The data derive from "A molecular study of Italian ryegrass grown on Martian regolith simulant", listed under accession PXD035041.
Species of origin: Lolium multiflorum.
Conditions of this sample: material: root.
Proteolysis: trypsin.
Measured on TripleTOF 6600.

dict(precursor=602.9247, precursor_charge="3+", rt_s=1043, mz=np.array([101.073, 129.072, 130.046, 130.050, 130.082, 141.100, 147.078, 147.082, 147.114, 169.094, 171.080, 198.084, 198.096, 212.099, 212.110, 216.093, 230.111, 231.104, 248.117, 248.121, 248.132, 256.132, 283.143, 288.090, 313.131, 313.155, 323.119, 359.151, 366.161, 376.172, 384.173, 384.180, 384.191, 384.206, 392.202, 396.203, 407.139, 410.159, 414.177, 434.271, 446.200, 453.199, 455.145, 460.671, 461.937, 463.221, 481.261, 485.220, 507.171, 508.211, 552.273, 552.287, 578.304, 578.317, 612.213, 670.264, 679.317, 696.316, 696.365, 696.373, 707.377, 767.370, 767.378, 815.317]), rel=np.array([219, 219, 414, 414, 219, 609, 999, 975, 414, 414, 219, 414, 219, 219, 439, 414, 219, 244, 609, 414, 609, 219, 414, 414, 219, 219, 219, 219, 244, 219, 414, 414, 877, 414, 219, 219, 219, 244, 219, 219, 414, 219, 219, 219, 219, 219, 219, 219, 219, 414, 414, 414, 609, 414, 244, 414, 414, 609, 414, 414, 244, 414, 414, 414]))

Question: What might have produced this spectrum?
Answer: APNTPASGANGDGSM[Oxidation]SQTQ - 99%

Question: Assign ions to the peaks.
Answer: 147.078 (y1); 384.191 (b4); 141.100 (a2); 696.316 (b8); 130.050 (y1-NH3); 169.094 (b2); 198.084 (internal ASG-H2O); 216.093 (internal ASG); 248.121 (y2); 283.143 (b3); 446.200 (y4-NH3); 552.273 (b6); 679.317 (b8-NH3); 767.370 (b9); 231.104 (y2-NH3); 101.073 (Imm-Q); 230.111 (y2-H2O); 256.132 (internal PAS); 313.155 (internal PNT); 359.151 (y3-NH3); 376.172 (y3); 463.221 (y4)

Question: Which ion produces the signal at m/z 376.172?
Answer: Identity of m/z 376.172: y3 - the last 3 residues (QTQ), charge 1+.

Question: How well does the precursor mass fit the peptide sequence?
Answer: Calculated m/z 602.9235 implies an error of +2.0 ppm.

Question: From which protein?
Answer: Protease 1 (P15636, Achromobacter lyticus), residues 287 to 305.

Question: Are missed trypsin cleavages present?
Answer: No missed sites.